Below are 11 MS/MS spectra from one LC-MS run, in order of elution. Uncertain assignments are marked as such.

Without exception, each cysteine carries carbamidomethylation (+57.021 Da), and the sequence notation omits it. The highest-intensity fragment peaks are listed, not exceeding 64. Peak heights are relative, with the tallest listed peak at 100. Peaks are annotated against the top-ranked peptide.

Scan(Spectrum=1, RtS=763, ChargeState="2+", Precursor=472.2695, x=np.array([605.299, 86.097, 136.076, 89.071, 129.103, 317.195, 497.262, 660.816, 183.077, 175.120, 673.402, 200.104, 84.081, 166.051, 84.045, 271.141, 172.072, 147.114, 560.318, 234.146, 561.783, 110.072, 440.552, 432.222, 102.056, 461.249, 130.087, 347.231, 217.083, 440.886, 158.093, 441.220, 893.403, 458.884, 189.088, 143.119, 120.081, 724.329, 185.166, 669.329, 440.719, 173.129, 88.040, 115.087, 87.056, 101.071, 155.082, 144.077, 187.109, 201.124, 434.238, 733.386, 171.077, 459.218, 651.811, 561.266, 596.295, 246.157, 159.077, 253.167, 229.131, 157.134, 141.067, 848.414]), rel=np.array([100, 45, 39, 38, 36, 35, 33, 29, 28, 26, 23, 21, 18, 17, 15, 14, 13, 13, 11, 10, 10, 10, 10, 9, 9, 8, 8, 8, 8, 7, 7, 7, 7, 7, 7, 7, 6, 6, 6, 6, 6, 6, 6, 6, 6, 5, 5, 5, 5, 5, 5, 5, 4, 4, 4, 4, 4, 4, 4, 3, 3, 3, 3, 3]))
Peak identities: 86.097 [Imm-L/I]; 87.056 [a1]; 144.077 [a2]; 158.093 [y1-NH3]; 172.072 [b2]; 175.120 [y1]; 229.131 [y2-NH3]; 246.157 [y2]; 271.141 [b3]; 461.249 [y4]; 560.318 [y5]; 673.402 [y6]
ID: NGVLVNTAR
ID confidence: high
Modified residues: none; Molecular formula: C39H70N14O13; Calculated mass: 942.5247 Da; Precursor error: -0.2 ppm; Cleavages seen: 6 of 8; Neutral mass: 942.524 Da; Order taken from the database: N1-G2, N6-T7

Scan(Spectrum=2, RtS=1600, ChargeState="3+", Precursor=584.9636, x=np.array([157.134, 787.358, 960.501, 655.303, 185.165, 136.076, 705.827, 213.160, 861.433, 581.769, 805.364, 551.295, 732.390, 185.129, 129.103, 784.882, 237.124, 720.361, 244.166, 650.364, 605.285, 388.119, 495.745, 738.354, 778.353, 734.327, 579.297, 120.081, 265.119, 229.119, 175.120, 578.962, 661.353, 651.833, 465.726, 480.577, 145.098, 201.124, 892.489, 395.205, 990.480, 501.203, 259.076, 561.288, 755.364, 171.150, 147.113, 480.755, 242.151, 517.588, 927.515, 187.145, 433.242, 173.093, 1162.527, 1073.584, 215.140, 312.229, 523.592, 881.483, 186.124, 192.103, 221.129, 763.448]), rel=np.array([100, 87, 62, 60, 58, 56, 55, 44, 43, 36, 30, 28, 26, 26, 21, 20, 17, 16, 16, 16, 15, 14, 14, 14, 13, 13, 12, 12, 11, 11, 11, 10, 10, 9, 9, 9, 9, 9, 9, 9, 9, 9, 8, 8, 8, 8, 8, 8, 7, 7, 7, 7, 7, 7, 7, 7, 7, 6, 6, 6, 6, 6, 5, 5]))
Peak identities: 129.103 [y1-H2O]; 147.113 [y1]; 157.134 [a2]; 185.129 [b2]; 229.119 [y4-NH3++]; 244.166 [y2]; 395.205 [y7++]; 480.577 [y12+++]; 523.592 [y13+++]; 561.288 [y5]; 578.962 [precursor-H2O+++]; 579.297 [precursor-NH3+++]; 651.833 [y11++]; 720.361 [y12++]; 755.364 [b13++]; 784.882 [y13++]
ID: ALEHEIDRLDSETPK
ID confidence: high
Modified residues: none; Molecular formula: C74H121N21O28; Calculated mass: 1751.8690 Da; Precursor error: -0.0 ppm; Cleavages seen: 7 of 14; Neutral mass: 1751.869 Da; Order taken from the database: A1-L2, E5-R8, L9-D10, S11-T13

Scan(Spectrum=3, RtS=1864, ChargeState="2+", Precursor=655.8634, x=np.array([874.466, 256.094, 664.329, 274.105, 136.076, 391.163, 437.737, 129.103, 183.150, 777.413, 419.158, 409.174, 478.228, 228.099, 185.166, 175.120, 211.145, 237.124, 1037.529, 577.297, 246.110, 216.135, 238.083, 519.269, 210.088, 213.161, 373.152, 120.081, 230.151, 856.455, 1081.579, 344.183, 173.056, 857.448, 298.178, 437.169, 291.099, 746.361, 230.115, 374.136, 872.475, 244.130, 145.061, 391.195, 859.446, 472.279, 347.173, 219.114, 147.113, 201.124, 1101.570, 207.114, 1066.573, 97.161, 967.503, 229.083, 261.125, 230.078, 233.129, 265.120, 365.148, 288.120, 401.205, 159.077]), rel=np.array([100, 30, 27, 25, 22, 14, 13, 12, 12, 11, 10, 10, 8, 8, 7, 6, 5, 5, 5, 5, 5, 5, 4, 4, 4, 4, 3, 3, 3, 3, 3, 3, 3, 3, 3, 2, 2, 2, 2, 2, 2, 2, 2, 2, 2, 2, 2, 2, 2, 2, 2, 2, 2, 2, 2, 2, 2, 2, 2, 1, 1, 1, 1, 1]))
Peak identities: 129.103 [y1-H2O]; 136.076 [Imm-Y]; 147.113 [y1]; 216.135 [y2-H2O]; 230.151 [b2]; 1081.579 [y9]
ID: TKYEVTEILSK
ID confidence: low
Neutral mass: 1309.712 Da

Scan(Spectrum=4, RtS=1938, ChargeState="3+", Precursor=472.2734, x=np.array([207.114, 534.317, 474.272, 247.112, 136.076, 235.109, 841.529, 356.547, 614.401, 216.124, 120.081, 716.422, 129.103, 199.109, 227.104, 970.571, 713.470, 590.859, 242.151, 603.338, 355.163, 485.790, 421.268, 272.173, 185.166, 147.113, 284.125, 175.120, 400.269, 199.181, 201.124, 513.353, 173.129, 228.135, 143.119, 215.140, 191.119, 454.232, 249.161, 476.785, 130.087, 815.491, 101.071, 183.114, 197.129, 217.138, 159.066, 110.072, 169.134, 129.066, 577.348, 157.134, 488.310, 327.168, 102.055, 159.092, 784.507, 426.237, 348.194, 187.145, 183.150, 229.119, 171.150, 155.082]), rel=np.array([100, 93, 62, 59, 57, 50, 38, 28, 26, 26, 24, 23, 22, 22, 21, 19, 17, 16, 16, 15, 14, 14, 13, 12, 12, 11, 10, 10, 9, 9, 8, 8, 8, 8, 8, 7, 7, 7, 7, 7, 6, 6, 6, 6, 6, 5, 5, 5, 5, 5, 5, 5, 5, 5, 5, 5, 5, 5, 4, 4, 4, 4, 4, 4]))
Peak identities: 101.071 [int(GA-CO)]; 102.055 [Imm-E]; 129.066 [int(GA)]; 136.076 [Imm-Y]; 173.129 [int(VT-CO)]; 175.120 [y1]; 183.114 [int(VT-H2O)]; 187.145 [int(TL-CO)]; 197.129 [int(TL-H2O)]; 199.109 [int(PE-CO)]; 201.124 [int(VT)]; 207.114 [a2]; 215.140 [int(TL)]; 227.104 [int(PE)]; 228.135 [int(GAV)]; 235.109 [b2]; 272.173 [y2]; 284.125 [int(PEG)]; 348.194 [b3]; 355.163 [int(PEGA)]; 356.547 [y10+++]; 400.269 [y3]; 421.268 [y8++]; 454.232 [int(PEGAV)]; 476.785 [y9-H2O++]; 485.790 [y9++]; 513.353 [y4]; 534.317 [y10++]; 590.859 [y11++]; 614.401 [y5]; 713.470 [y6]; 784.507 [y7]; 841.529 [y8]; 970.571 [y9]
ID: AYLPEGAVTLKPR
ID confidence: high
Modified residues: none; Molecular formula: C65H107N17O18; Calculated mass: 1413.7980 Da; Precursor error: +0.3 ppm; Cleavages seen: 11 of 12; Neutral mass: 1413.798 Da; Order taken from the database: A1-Y2

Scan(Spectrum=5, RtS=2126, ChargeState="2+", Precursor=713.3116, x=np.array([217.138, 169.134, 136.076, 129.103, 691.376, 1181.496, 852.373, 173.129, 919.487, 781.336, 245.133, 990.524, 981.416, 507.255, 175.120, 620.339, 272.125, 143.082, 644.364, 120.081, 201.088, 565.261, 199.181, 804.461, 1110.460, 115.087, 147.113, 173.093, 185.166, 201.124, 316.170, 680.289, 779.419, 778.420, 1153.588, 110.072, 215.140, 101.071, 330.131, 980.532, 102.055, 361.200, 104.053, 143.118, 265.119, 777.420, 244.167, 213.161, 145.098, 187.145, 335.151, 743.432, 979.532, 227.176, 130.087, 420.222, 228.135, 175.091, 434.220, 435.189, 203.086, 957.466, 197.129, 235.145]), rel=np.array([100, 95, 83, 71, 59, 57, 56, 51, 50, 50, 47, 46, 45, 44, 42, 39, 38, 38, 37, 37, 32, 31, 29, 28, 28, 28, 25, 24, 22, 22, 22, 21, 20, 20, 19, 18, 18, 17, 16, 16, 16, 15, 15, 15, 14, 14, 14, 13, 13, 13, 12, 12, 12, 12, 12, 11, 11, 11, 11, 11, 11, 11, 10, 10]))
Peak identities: 102.055 [Imm-E]; 104.053 [Imm-M]; 175.120 [y1]; 217.138 [a2]; 245.133 [b2]; 316.170 [b3]; 330.131 [int(AEE)]; 335.151 [y2]; 434.220 [y3]; 565.261 [y4]; 680.289 [y5]; 781.336 [y6]; 852.373 [y7]; 981.416 [y8]; 1110.460 [y9]; 1181.496 [y10]
ID: LMAEEATDMVCR
ID confidence: high
Modified residues: only the fixed ones; Molecular formula: C56H96N16O21S3; Calculated mass: 1424.6098 Da; Precursor error: -0.8 ppm; Cleavages seen: 10 of 11; Neutral mass: 1424.609 Da; Order taken from the database: L1-M2

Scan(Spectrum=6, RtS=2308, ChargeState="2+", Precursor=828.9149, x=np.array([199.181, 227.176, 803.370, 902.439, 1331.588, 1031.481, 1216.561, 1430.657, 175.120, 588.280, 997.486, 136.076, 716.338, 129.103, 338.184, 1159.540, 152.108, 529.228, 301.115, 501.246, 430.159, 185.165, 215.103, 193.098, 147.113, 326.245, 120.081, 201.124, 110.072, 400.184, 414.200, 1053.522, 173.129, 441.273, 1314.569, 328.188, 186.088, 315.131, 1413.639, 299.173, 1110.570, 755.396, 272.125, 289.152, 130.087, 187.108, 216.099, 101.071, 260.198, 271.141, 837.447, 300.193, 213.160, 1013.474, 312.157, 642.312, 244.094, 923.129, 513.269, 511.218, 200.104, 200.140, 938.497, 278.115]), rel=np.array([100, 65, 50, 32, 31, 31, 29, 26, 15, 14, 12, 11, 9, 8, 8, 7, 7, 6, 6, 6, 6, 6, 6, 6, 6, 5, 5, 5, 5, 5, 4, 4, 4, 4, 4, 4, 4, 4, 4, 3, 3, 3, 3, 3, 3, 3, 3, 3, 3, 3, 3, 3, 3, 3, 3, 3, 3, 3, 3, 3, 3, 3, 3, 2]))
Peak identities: 101.071 [Imm-Q]; 136.076 [Imm-Y]; 175.120 [y1]; 185.165 [int(IV-CO)]; 186.088 [int(GQ)]; 187.108 [int(VS)]; 199.181 [a2]; 213.160 [int(IV)]; 215.103 [int(VD)]; 216.099 [int(SQ)]; 227.176 [b2]; 272.125 [int(VDG)]; 301.115 [int(DGQ)]; 315.131 [int(GQE)]; 326.245 [b3]; 328.188 [int(IVD)]; 338.184 [y2]; 400.184 [int(VDGQ)]; 414.200 [int(GQEV)]; 430.159 [int(DGQE)]; 441.273 [b4]; 501.246 [y3]; 588.280 [y4]; 716.338 [y5]; 755.396 [b7]; 803.370 [y6]; 902.439 [y7]; 1013.474 [y8-H2O]; 1031.481 [y8]; 1159.540 [y9]; 1216.561 [y10]; 1314.569 [y11-NH3]; 1331.588 [y11]; 1413.639 [y12-NH3]; 1430.657 [y12]
ID: IIVDGQEVSQSYYR
ID confidence: high
Modified residues: none; Molecular formula: C73H113N19O25; Calculated mass: 1655.8155 Da; Precursor error: -0.2 ppm; Cleavages seen: 12 of 13; Neutral mass: 1655.815 Da; Order taken from the database: none

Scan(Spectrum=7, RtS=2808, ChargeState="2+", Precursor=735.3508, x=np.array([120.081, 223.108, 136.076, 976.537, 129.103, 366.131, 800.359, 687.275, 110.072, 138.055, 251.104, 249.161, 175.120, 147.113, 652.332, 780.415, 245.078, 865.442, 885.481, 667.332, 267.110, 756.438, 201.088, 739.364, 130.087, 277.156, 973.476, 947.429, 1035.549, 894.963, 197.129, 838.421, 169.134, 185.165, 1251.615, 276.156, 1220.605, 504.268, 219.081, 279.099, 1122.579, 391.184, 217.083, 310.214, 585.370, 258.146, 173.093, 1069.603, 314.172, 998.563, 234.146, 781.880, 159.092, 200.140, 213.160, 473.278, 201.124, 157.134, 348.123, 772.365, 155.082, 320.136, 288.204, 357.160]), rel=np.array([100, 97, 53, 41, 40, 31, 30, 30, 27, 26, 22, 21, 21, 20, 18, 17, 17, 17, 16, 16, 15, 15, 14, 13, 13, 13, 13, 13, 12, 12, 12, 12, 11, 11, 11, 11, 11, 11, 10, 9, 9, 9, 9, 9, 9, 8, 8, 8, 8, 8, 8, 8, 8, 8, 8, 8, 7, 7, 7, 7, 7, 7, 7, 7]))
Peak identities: 120.081 [Imm-F]; 155.082 [b2-CH4SO]; 175.120 [y1]; 219.081 [b2]; 348.123 [b3]; 865.442 [y7]; 1035.549 [y9]; 1122.579 [y10]; 1251.615 [y11]
ID: AM(ox)ESGITEVVFDR
ID confidence: fairly high
Modified residues: oxidation on M2; Molecular formula: C62H100N16O23S; Calculated mass: 1468.6868 Da; Precursor error: +0.2 ppm; Cleavages seen: 5 of 12; Neutral mass: 1468.687 Da; Order taken from the database: A1-M2, G5-I6, T7-D12
Probably co-isolated: SYDEPVLYIDEK [z=2] - 147.113 [y1]; 251.104 [b2]; 276.156 [y2]; 366.131 [b3]; 391.184 [y3]; 504.268 [y4]; 667.332 [y5]; 780.415 [y6]; 976.537 [y8]; 1220.605 [y10]

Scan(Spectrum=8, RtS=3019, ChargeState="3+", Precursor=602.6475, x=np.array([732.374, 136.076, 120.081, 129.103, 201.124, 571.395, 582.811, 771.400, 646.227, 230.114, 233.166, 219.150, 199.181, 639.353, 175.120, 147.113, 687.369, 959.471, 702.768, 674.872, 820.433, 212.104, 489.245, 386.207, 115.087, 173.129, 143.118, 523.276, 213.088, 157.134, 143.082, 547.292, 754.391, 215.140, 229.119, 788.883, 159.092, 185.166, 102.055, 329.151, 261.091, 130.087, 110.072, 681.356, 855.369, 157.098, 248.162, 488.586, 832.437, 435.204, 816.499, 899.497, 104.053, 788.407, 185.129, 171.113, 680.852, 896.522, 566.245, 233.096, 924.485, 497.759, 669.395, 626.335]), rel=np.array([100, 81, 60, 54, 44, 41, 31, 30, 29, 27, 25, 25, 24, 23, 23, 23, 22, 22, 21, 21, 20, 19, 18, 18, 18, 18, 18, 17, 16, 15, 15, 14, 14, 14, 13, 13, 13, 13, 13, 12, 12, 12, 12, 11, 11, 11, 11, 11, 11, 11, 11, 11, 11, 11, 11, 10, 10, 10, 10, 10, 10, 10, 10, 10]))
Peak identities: 102.055 [Imm-E]; 115.087 [a2]; 120.081 [Imm-F]; 129.103 [y1-H2O]; 130.087 [y1-NH3]; 143.082 [b2]; 147.113 [y1]; 212.104 [b3-H2O]; 230.114 [b3]; 626.335 [y11++]; 732.374 [y13++]; 832.437 [y15++]
ID: AASLPDVDFETLKNASK
ID confidence: fairly high
Modified residues: none; Molecular formula: C79H128N20O28; Calculated mass: 1804.9207 Da; Precursor error: -0.0 ppm; Cleavages seen: 5 of 16; Neutral mass: 1804.921 Da; Order taken from the database: P5-D6, V7-S16

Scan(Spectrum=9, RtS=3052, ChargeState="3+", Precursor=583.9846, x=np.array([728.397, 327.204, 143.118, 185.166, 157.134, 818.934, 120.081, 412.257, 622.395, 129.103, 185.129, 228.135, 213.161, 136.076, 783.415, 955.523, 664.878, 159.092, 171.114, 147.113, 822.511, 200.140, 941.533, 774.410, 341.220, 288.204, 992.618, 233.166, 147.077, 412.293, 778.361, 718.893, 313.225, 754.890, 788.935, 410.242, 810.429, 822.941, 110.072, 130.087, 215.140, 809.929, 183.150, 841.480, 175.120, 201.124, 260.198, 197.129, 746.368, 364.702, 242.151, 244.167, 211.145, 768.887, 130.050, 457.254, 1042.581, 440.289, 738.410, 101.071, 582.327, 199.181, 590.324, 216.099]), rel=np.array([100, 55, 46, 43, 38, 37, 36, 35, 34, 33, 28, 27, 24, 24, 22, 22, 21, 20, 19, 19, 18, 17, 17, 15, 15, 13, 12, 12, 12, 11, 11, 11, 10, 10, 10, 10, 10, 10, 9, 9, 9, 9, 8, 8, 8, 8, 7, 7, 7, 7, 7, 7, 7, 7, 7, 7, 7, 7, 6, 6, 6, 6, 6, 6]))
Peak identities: 101.071 [Imm-Q]; 110.072 [Imm-H]; 129.103 [y1-H2O]; 130.087 [y1-NH3]; 147.113 [y1]; 157.134 [a2]; 185.129 [b2]; 260.198 [y2]; 590.324 [y10++]; 718.893 [y13++]; 774.410 [y14-H2O++]; 783.415 [y14++]; 809.929 [y15-H2O++]; 810.429 [y15-H2O++ M+1]; 818.934 [y15++]; 941.533 [y8]; 1042.581 [y9]
ID: IAESGIHTPDDILQLK
ID confidence: high
Modified residues: none; Molecular formula: C77H128N20O26; Calculated mass: 1748.9309 Da; Precursor error: +0.6 ppm; Cleavages seen: 8 of 15; Neutral mass: 1748.932 Da; Order taken from the database: S4-I6, P9-Q14

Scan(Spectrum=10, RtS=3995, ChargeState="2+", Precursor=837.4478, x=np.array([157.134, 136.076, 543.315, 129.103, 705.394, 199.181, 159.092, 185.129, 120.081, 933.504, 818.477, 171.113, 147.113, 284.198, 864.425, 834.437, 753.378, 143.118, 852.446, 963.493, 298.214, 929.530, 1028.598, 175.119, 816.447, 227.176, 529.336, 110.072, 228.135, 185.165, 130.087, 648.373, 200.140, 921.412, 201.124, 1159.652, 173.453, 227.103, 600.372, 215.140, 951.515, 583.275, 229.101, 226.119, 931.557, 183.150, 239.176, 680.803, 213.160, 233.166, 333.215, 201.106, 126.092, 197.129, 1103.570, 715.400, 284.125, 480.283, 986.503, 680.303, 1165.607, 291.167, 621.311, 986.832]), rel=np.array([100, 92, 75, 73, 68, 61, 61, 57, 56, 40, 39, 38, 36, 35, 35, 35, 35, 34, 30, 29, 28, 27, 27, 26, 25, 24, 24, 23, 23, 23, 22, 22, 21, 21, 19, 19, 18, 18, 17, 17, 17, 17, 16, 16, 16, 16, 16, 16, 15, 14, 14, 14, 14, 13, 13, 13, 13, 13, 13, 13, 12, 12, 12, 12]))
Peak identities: 129.103 [y1-H2O]; 130.087 [y1-NH3]; 136.076 [Imm-Y]; 147.113 [y1]; 159.092 [Imm-W]; 199.181 [a2]; 227.176 [b2]; 284.125 [int(PGE)]; 543.315 [y5]; 834.437 [y7]; 933.504 [y8]; 986.503 [b8-NH3]
ID: LIWDNVVYQPGELK
ID confidence: fairly high
Modified residues: none; Molecular formula: C79H120N18O22; Calculated mass: 1672.8825 Da; Precursor error: -0.8 ppm; Cleavages seen: 5 of 13; Neutral mass: 1672.881 Da; Order taken from the database: W3-V6, Y8-Q9, P10-L13

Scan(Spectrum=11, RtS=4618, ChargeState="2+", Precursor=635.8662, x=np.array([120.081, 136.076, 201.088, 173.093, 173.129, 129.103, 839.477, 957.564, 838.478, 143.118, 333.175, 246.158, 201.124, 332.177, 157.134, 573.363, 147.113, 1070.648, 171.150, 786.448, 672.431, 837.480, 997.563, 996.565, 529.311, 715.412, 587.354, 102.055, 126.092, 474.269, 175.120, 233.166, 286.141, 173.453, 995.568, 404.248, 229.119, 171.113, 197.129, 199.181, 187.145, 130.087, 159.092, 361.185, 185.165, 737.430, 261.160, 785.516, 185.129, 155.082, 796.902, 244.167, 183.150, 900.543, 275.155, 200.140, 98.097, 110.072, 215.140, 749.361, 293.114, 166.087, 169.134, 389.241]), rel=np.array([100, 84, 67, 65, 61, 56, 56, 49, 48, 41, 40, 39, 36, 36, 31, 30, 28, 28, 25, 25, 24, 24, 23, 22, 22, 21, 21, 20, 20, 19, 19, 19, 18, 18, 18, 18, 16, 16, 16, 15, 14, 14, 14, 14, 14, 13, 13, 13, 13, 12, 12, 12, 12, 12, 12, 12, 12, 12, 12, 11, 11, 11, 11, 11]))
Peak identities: 102.055 [Imm-E]; 129.103 [y1-H2O]; 130.087 [y1-NH3]; 147.113 [y1]; 173.093 [a2]; 201.088 [b2]; 286.141 [int(LGD)]; 389.241 [y3]; 573.363 [y5]; 672.431 [y6]; 785.516 [y7]; 900.543 [y8]; 957.564 [y9]; 1070.648 [y10]
ID: AELGDLVALLEK
ID confidence: high
Modified residues: none; Molecular formula: C57H99N13O19; Calculated mass: 1269.7180 Da; Precursor error: -0.1 ppm; Cleavages seen: 8 of 11; Neutral mass: 1269.718 Da; Order taken from the database: A1-E2, A8-L9, L10-E11

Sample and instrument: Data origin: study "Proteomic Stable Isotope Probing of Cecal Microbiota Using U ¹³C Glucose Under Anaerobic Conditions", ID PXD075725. Experimental condition: organism: mouse cecal microbiota; treatment: 100% U-13C glucose labelling; medium: deoxygenated M9 medium with 0.3 g/L sodium thioglycolate; setting: anaerobic incubation. enzyme=trypsin. The measurements used Orbitrap Fusion Lumos as the mass spectrometer and HCD for fragmentation.